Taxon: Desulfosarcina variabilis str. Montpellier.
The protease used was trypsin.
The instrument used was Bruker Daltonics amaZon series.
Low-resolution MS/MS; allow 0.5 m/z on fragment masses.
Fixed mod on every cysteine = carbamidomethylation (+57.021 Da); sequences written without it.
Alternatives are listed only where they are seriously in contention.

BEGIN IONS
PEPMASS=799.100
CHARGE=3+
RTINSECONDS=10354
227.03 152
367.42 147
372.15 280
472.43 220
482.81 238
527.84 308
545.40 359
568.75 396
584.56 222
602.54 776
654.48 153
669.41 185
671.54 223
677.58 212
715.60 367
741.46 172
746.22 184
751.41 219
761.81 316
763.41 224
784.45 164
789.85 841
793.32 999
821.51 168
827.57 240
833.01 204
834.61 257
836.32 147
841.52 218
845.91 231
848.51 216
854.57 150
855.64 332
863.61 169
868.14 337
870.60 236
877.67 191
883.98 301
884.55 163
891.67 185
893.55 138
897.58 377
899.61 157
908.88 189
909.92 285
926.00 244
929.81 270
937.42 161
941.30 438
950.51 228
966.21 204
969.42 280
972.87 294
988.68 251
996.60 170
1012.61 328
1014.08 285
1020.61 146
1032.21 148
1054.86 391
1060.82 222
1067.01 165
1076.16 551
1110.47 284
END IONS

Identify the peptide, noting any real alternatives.
TGKDIILEVEQDPELIGGIVTR - 0.99

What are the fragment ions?
y5 545.40, y6-H2O 584.56, y6 602.54, b12++ 671.54, y7 715.60, b7 741.46, y14++ 763.41, b14++ 784.45, precursor-H2O+++ 793.32, b8 870.60, y16++ 884.55, b16++ 897.58, b17++ 926.00, y17++ 941.30, y10 1054.86, b20++ 1060.82